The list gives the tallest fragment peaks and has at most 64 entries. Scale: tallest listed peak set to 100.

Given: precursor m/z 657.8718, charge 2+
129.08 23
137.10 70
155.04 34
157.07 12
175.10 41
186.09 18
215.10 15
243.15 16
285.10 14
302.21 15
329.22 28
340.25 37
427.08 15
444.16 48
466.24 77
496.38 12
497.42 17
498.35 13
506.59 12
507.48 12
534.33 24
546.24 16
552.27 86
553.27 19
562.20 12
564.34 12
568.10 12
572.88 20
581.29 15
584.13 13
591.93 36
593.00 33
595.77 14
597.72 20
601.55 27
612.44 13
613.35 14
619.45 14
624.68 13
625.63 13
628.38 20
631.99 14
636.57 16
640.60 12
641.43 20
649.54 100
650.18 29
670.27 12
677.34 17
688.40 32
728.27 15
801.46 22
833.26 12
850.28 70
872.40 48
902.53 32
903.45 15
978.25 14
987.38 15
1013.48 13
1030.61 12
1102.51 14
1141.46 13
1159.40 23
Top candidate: LGNQTLK(+8)PDGQK(+8) (confidence 99%)
Modifications: a heavy SILAC label on K7 and a heavy SILAC label on K12; Monoisotopic mass: 1313.7274 Da; Precursor error: +1.2 ppm; Bond coverage: 9 of 11; Protein match: Protein lin-54 homolog (LIN54, Q6MZP7); Location: 128-139; Species: Homo sapiens; Observed mass: 1313.729 Da
Explained peaks:
ion	m/z
y1-H2O+	137.10
y1+	155.04
b3+	285.10
y3+	340.25
y5+	552.27
y5+ 13C	553.27
y10++	572.88
y11++	601.55
y6+	688.40
y7+	801.46
y8+	902.53
y8+ 13C	903.45
y9+	1030.61

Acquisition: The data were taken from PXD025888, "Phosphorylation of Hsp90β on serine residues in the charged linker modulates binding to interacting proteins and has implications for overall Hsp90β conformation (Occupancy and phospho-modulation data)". The specimen is from Homo sapiens. Acquisition was done on Orbitrap Fusion. Fragments were measured at unit resolution, so match them within 0.5 m/z.